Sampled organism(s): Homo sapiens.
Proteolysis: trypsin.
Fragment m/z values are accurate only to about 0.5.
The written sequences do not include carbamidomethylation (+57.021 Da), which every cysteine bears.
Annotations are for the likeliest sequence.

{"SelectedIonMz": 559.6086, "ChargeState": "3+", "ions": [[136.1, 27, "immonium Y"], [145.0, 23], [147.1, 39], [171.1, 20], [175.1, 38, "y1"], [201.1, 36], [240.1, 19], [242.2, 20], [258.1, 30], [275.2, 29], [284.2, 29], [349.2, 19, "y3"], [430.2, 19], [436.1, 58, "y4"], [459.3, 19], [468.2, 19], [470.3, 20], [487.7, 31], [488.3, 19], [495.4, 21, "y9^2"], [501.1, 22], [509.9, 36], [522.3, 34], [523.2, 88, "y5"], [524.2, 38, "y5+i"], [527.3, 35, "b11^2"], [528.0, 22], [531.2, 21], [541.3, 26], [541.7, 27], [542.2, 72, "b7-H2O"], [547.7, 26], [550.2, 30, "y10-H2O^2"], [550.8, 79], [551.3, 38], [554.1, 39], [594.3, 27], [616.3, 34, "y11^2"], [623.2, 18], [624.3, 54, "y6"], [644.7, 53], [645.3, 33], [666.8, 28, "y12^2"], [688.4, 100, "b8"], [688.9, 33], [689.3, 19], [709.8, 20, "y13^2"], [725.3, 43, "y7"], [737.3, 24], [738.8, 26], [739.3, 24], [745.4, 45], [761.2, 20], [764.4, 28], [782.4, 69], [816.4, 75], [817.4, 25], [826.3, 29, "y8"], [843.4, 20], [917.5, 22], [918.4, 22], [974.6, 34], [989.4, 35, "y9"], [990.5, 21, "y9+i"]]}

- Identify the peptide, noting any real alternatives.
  {"GGGSSTIKYTTTSSSSR": "confident, 99%"}

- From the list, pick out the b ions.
  b8 and b11.

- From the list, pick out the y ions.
  y1, y3, y4, y5, y6, y7, y8, y9, y11, y12 and y13.

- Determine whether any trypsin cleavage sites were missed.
  The chain stayed uncut after K8, which makes 1.

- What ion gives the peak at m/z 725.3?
  The peak at m/z 725.3 comes from y7, that is, the last 7 residues (TTSSSSR), charge 1+.